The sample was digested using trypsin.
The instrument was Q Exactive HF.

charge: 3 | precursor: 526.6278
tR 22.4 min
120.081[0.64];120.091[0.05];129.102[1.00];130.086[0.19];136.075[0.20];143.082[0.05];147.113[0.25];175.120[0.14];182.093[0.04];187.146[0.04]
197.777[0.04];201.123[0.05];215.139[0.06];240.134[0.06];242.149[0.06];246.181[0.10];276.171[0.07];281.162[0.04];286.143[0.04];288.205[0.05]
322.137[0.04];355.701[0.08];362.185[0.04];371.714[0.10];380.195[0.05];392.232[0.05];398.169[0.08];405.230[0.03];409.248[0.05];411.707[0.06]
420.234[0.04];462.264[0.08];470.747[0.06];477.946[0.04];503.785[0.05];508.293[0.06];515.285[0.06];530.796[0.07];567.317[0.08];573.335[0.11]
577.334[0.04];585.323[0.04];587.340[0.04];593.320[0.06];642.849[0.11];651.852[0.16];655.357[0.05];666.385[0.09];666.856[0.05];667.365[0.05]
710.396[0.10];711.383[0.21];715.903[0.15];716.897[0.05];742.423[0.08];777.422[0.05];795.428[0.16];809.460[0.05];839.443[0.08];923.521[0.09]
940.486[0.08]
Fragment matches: 120.081 is immonium F, 129.102 is y1-H2O, 130.086 is y1-NH3, 136.075 is immonium Y, 147.113 is y1, 246.181 is y2, 276.171 is b2, 362.185 is internal EIH-H2O, 380.195 is internal EIH, 392.232 is b6^2+, 409.248 is y3, 462.264 is y8^2+, 508.293 is internal KEIH, 530.796 is y9^2+, 567.317 is y5, 585.323 is b10^2+, 587.340 is y10^2+, 642.849 is y11-H2O^2+, 651.852 is y11^2+, 655.357 is b5, 666.385 is y6, 666.856 is b11^2+, 715.903 is y12^2+, 777.422 is y7-H2O, 795.428 is y7, 923.521 is y8
Matches: {"FKEIHKEVSAYVK": "99%"}
Modifications: none
Chemical formula: C74H116N18O20
Theoretical neutral mass: 1576.8613 Da
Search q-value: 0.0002
Source protein: Elongation factor 1 alpha (EF1a, G3GM60)
Protein positions: 136-148